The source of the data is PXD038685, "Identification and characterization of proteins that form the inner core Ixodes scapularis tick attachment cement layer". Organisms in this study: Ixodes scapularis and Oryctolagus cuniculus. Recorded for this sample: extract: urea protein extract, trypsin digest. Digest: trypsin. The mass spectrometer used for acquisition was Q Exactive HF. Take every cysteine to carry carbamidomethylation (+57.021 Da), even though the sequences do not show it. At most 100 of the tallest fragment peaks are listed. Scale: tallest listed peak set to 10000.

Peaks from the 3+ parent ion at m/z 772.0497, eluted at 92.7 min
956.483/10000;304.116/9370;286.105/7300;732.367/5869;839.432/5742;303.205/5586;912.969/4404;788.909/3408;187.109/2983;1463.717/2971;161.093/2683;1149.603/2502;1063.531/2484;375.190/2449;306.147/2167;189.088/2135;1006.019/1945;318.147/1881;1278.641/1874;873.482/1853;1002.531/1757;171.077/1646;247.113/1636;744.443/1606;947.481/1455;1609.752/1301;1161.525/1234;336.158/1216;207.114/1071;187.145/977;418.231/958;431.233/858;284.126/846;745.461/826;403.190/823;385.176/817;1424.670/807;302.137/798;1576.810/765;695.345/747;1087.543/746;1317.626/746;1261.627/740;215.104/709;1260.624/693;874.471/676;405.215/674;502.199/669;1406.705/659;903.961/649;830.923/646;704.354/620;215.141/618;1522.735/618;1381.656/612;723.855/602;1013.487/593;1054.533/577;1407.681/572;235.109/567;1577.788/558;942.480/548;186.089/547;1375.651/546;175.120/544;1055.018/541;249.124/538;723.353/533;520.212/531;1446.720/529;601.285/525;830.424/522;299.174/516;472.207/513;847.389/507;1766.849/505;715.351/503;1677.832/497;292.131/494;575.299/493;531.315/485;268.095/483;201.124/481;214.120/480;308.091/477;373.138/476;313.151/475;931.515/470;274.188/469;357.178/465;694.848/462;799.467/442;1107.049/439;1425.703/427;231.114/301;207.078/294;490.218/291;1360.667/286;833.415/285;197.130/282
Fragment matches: 161.093 -> a2, 171.077 -> b2-H2O, 186.089 -> int(GQ), 187.109 -> int(VS), 187.145 -> int(TL-CO), 189.088 -> b2, 197.130 -> int(TL-H2O), 207.114 -> int(SF-CO), 215.104 -> int(DV), 215.141 -> int(TL), 231.114 -> int(FT-H2O), 235.109 -> int(SF), 249.124 -> int(FT), 284.126 -> int(SDV-H2O), 286.105 -> b3-H2O, 299.174 -> int(LGQ), 302.137 -> int(SDV), 303.205 -> y3, 304.116 -> b3, 318.147 -> int(SFT-H2O), 336.158 -> int(SFT), 375.190 -> a4, 385.176 -> b4-H2O, 403.190 -> b4, 418.231 -> y4, 472.207 -> b5-H2O, 490.218 -> b5, 531.315 -> y5, 575.299 -> y10^2, 694.848 -> y12-H2O^2, 695.345 -> y12-NH3^2, 723.353 -> y13-H2O^2, 723.855 -> y13-NH3^2, 732.367 -> y13^2, 744.443 -> y7, 788.909 -> y14^2, 830.424 -> y15-H2O^2, 830.923 -> y15-NH3^2, 833.415 -> b8-H2O, 839.432 -> y15^2, 873.482 -> y8, 903.961 -> y16-H2O^2, 912.969 -> y16^2, 947.481 -> y17-H2O^2, 956.483 -> y17^2, 1002.531 -> y9, 1006.019 -> y18^2, 1054.533 -> y19-H2O^2, 1055.018 -> y19-NH3^2, 1063.531 -> y19^2, 1107.049 -> y20^2, 1149.603 -> y10, 1260.624 -> y11-H2O, 1261.627 -> y11-NH3, 1278.641 -> y11, 1406.705 -> y12, 1463.717 -> y13, 1576.810 -> y14
Possible peptides:
  TSDVSFTLGQEFEEGRIDGVK	confident, 99%
Mods: none; Molecular formula: C100H156N26O37; Theoretical neutral mass: 2313.1125 Da; Error: +6.4 ppm; Intensity explained: 79%; Precursor neutral mass: 2313.127 Da; Stretches of unproven order: G15-R16, G19-K21